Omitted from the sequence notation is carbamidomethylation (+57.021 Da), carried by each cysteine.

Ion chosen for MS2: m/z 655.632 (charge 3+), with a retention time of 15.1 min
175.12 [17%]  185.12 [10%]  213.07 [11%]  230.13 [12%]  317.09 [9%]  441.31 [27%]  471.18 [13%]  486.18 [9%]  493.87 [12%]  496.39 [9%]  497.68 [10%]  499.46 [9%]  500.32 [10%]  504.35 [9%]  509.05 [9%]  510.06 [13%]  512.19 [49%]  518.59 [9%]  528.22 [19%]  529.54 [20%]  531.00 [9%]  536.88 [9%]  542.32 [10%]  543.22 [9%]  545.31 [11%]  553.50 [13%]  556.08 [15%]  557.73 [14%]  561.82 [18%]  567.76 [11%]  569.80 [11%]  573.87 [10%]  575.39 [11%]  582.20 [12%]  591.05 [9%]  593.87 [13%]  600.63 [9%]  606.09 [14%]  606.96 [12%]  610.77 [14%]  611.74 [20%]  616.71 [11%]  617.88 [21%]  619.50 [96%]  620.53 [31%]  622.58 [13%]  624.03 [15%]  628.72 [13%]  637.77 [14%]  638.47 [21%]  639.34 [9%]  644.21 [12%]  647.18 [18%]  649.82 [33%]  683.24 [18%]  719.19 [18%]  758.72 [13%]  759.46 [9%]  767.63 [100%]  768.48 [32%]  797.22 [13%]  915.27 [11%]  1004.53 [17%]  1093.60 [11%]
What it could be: {"DNSDPAKPGNERQDHER": "99%"}
Intensity explained: 38% | Backbone bonds with an ion: 9 of 16 | Order not fixed by the main ion series: D1-N2, P8-G9, N10-D14, H15-E16
Identified fragments: 175.12 is y1, 213.07 is b2-NH3, 230.13 is b2, 317.09 is b3, 441.31 is y3, 512.19 is y13^3+ or b5-NH3, 542.32 is y8^2+, 582.20 is b6-H2O, 619.50 is y10^2+, 649.82 is p-H2O^3+, 683.24 is y11^2+, 719.19 is y12^2+, 767.63 is y13^2+

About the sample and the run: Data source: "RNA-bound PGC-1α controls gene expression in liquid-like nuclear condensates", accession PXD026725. Organism: Mus musculus. The peptides result from digestion with trypsin. MS2 resolution: low (0.5 m/z tolerance).